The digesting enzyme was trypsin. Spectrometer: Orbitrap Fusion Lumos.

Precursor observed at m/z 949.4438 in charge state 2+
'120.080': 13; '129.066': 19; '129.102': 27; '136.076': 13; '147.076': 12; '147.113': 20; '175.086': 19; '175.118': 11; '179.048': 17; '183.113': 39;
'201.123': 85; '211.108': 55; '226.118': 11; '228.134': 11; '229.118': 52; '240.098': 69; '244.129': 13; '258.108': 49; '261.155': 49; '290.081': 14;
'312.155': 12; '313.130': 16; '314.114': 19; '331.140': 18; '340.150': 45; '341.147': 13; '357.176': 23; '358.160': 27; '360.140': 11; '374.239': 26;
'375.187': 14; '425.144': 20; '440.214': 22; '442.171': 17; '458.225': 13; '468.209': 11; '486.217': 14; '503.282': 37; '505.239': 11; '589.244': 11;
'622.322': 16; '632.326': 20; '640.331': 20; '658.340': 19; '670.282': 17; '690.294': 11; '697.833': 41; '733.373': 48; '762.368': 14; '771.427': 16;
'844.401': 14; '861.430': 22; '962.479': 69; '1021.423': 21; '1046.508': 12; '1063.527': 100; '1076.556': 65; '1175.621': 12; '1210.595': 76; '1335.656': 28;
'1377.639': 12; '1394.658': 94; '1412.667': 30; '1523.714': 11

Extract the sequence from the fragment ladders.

With a charge of 2+, the precursor at m/z 949.4438 amounts to 1896.873 Da as a neutral molecule.

Stepping through the y ions from the C-terminus, beginning from water plus a proton (19.018):
y1 147.113: +128.095 = K
y2 261.155: +114.042 = N
y3 374.239: +113.084 = L/I
y4 503.282: +129.043 = E
y5 632.326: +129.044 = E
y6 733.373: +101.047 = T
y7 861.430: +128.057 = Q
y8 962.479: +101.049 = T
y9 1063.527: +101.048 = T
y10 1210.595: +147.068 = F
y(n) 1412.667: +202.072 = a gap (could be A + M, or D + S, in either order)
Last y ion to MH+: 485.21 = a gap, left open

b series, N-terminal residue first, counted from a proton (1.007):
b2 229.118: +228.111 = a gap (could be D + L/I, or E + V, or M + P, in either order)
b3 358.160: +129.042 = E
b4 486.217: +128.057 = Q

Result: [228.111 Da]EQ[202.072 Da]FTTQTEELNK, incomplete where a mass is shown. Each L may be isoleucine.

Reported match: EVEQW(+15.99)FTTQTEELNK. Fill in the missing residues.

Gap 228.111 -> EV (228.111)
Gap 202.072 -> W(+15.99) (202.074)
Total: 1896.874 Da calculated, 1896.873 Da from the precursor.

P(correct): 90%
Interpreted peaks: 120.080 immonium F; 129.102 y1-H2O; 147.113 y1; 201.123 a2; 211.108 b2-H2O; 228.134 internal-LN; 229.118 b2; 240.098 internal-EQ-H2O; 244.129 y2-NH3; 258.108 internal-EQ; 261.155 y2; 331.140 internal-QW(+15.99); 340.150 b3-H2O; 357.176 internal-VEQ; 358.160 b3; 360.140 internal-TEE; 374.239 y3; 458.225 a4; 468.209 b4-H2O; 486.217 b4; 503.282 y4; 632.326 y5; 670.282 b5-H2O; 697.833 y11-H2O 2+; 733.373 y6; 844.401 y7-NH3; 861.430 y7; 962.479 y8; 1046.508 y9-NH3; 1063.527 y9; 1210.595 y10; 1394.658 y11-H2O; 1412.667 y11